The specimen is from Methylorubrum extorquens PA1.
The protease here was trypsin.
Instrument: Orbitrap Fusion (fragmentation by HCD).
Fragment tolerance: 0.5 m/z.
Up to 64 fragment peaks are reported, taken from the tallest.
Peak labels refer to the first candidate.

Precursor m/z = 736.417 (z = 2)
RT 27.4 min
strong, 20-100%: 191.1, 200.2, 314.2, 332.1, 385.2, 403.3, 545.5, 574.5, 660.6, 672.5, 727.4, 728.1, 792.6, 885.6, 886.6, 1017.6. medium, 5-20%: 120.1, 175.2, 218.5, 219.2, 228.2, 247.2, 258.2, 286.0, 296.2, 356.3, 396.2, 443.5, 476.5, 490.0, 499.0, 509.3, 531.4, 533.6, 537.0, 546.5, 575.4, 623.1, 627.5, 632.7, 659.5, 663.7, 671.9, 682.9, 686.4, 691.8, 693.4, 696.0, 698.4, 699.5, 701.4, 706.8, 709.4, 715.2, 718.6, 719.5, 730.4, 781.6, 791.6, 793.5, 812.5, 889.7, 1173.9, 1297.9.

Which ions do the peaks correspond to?
175.2 -> y1, 200.2 -> a2, 228.2 -> b2, 356.3 -> b4, 385.2 -> b8 2+ or y3-H2O, 403.3 -> y3, 509.3 -> y9 2+, 531.4 -> y4, 623.1 -> y12 2+, 686.4 -> y6-NH3, 698.4 -> b7, 727.4 -> precursor-H2O 2+, 889.7 -> y8, 1017.6 -> y9, 1173.9 -> y11, 1297.9 -> b13

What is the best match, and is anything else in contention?
1) NIAGVKDATAKIDR (0.99)

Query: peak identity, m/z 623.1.
Peak m/z 623.1 -> y12 2+: the last 12 residues (AGVKDATAKIDR), charge 2+.

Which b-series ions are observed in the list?
b2, b4, b7 and b13.

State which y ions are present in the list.
y1, y3, y4, y8, y9, y11 and y12.

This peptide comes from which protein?
4-hydroxy-tetrahydrodipicolinate synthase (dapA, A0AAX3WB87), residues 161 to 174.